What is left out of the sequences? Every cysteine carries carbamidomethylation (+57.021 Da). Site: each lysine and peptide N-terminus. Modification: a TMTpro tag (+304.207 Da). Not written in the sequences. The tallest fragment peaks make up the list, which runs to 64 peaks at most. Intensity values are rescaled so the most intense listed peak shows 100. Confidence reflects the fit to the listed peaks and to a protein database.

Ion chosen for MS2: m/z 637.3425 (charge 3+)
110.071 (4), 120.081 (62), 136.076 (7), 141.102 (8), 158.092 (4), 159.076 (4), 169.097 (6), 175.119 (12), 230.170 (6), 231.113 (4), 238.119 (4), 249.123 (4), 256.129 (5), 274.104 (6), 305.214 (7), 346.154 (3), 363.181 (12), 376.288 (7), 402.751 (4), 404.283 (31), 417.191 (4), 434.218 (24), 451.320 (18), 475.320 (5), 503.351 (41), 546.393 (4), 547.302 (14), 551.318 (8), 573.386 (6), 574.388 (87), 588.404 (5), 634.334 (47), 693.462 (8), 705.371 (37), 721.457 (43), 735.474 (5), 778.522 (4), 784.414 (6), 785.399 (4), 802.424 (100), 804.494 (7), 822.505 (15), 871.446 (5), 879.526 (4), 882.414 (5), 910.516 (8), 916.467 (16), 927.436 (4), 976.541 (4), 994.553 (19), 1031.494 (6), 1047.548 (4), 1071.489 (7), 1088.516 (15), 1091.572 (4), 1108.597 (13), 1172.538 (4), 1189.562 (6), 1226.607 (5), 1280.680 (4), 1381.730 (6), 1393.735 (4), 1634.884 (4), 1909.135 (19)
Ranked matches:
1. VVAFTGDNPASLAGMR	99%
Mods: only the fixed ones; Molecular formula: C77[13C]7H137N21[15N]2O25S; Theoretical neutral mass: 1909.0052 Da; Mass error: +0.2 ppm; Matched intensity: 84%; Cleavages seen: 14 of 15; Taxon: Rattus norvegicus; Observed mass: 1909.006 Da; Stretches of unproven order: G14-M15
Annotation:
- immonium F, 120.081
- internal PA-CO, 141.102
- y1-NH3, 158.092
- internal TG, 159.076
- internal PA, 169.097
- y1, 175.119
- internal FT-H2O, 231.113
- internal PAS-H2O, 238.119
- internal FT, 249.123
- internal PAS, 256.129
- internal TGD, 274.104
- cleaved tag, 305.214
- y3-NH3, 346.154
- y3, 363.181
- a1, 376.288
- b1, 404.283
- y4-NH3, 417.191
- y4, 434.218
- b2, 503.351
- a3, 546.393
- y5, 547.302
- b3, 574.388
- y6, 634.334
- a4, 693.462
- y7, 705.371
- b4, 721.457
- y8-H2O, 784.414
- y8-NH3, 785.399
- y8, 802.424
- b5-H2O, 804.494
- b5, 822.505
- b6, 879.526
- y9, 916.467
- b7-H2O, 976.541
- b7, 994.553
- y10, 1031.494
- y11-NH3, 1071.489
- y11, 1088.516
- b8-NH3, 1091.572
- b8, 1108.597
- y12-NH3, 1172.538
- y12, 1189.562

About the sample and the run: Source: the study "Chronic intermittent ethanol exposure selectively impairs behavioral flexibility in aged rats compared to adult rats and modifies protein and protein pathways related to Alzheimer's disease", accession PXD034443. Sample from Rattus norvegicus. Experimental condition: material: hippocampus; time: young adult (8 weeks old at start); tmt mix: ethanol gavage and water gavage rats; fraction: 9. The proteins were cleaved with trypsin. The instrument in this experiment was Q Exactive HF.